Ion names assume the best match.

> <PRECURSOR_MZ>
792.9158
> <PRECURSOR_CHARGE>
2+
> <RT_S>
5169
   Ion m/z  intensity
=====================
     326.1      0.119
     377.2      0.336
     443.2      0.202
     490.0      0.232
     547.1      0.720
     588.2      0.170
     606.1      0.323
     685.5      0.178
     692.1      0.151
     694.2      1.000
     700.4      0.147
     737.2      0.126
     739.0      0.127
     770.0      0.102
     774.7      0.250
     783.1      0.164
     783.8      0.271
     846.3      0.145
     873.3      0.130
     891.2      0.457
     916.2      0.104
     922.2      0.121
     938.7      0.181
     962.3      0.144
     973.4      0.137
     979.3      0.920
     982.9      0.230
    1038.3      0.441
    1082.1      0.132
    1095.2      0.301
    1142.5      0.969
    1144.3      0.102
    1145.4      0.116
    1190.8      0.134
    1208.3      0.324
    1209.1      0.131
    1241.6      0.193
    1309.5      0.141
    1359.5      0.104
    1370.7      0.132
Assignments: 694.2 (y(6)), 1142.5 (y(10)), 979.3 (y(9)), 547.1 (y(5)), 891.2 (b(8)), 1038.3 (b(9)), 377.2 (y(3)), 1208.3 (b(11)), 606.1 (b(5)), 1095.2 (b(10)), 783.8 (parent-18^2), 490.0 (y(4)), 443.2 (b(4)), 1241.6 (y(11)), 685.5 (y(12)^2), 588.2 (b(5)-18), 962.3 (y(9)-17), 1309.5 (b(12)), 1370.7 (y(12)), 873.3 (b(8)-18), 922.2 (y(8)), 326.1 (b(3)-18)
Sequence: ITEVYGEVFGLTTR
Assignment confidence: 0.99
Calculated mass: 1583.8195 Da
Error: -1.6 ppm
Backbone bonds with an ion: 10 of 13
Observed mass: 1583.817 Da

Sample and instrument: The digest was prepared with trypsin. These are CID spectra acquired on Orbitrap Fusion Lumos. Fragments were measured at unit resolution, so match them within 0.5 m/z.